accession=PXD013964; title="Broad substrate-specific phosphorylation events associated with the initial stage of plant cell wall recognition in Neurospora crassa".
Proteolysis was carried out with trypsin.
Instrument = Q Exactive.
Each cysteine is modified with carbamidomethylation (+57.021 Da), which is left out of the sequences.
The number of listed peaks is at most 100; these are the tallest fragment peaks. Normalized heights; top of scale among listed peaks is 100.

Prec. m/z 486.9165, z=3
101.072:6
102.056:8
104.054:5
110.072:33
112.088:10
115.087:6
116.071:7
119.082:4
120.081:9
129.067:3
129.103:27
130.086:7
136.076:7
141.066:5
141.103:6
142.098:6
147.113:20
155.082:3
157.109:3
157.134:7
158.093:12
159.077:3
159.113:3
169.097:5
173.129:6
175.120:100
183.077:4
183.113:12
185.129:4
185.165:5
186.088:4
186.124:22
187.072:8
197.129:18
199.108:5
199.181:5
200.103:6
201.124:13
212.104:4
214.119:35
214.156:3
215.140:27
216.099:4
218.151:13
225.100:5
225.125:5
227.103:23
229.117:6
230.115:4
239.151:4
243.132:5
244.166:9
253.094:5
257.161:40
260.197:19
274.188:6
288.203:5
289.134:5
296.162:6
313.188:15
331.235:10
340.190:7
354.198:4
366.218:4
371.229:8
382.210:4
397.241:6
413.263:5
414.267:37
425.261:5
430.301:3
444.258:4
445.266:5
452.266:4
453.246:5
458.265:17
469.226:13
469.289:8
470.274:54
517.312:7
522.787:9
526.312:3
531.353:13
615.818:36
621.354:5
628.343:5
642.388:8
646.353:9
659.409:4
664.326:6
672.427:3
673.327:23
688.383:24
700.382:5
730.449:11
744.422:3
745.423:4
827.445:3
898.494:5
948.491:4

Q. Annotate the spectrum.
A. [(102.056, "immonium E"), (104.054, "immonium M"), (112.088, "immonium R-NH3"), (157.109, "y1-H2O"), (158.093, "y1-NH3"), (175.120, "y1"), (201.124, "a2"), (229.117, "b2"), (289.134, "y2-NH3"), (458.265, "y8++"), (469.226, "b9-H2O++"), (522.787, "y9++"), (615.818, "y11++"), (664.326, "y12-H2O++"), (673.327, "y12++"), (688.383, "y6"), (827.445, "y7-NH3"), (898.494, "y8-NH3")]

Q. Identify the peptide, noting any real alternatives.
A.
- LDGEEARPSVVMR	99%

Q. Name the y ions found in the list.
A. y1, y6, y8, y9, y11 and y12.

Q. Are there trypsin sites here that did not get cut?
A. Zero missed sites.